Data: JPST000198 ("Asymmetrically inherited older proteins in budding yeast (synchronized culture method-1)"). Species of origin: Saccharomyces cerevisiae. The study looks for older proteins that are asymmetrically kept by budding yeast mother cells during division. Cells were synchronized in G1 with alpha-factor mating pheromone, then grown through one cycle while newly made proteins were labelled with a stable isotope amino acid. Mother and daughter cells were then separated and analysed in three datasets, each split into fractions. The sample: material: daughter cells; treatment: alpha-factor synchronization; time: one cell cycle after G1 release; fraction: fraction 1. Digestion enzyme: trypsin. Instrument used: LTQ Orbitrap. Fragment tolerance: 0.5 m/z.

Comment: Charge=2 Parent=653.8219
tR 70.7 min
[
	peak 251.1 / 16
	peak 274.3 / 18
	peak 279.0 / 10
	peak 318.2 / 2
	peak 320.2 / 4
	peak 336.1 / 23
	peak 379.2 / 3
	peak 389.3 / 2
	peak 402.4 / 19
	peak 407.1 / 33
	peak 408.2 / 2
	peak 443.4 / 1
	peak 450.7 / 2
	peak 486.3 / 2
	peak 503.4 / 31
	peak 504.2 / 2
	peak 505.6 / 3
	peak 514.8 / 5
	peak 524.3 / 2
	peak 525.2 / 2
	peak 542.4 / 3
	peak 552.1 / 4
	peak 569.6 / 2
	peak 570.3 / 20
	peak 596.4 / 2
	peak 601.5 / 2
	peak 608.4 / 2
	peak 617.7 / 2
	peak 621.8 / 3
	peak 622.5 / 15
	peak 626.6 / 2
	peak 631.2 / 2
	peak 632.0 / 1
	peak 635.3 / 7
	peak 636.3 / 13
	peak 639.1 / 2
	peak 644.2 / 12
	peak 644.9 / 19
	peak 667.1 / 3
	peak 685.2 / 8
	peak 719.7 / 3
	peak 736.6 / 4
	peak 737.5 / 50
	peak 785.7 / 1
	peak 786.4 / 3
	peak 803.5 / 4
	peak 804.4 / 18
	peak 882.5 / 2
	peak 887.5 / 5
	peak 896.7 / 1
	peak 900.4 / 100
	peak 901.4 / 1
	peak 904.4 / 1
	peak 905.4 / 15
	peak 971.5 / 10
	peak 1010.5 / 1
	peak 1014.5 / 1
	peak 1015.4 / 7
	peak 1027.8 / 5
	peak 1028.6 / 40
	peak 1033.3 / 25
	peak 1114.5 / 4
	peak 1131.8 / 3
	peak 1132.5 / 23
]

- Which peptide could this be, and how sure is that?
  DYGAYDLTQVR(+6)
Match confidence: secure

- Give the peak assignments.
  251.1 a2 | 279.0 b2 | 336.1 b3 | 379.2 a4 | 407.1 b4 | 514.8 y9++ | 552.1 b5-H2O | 570.3 b5 | 596.4 y10++ | 622.5 y5 | 644.9 parent-H2O++ | 667.1 b6-H2O | 685.2 b6 | 737.5 y6 | 882.5 y7-H2O | 900.4 y7 | 901.4 y7 iso1 | 971.5 y8 | 1028.6 y9

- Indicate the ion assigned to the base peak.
  m/z 900.4 is identified as y7, representing the last 7 residues (YDLTQVR), charge 1+.

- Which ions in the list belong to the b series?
  b2, b3, b4, b5 and b6.

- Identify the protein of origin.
  tRNA(Thr) (cytosine(32)-N(3))-methyltransferase (ABP140, Q08641), residues 547 to 557.

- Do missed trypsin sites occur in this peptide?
  Zero missed sites.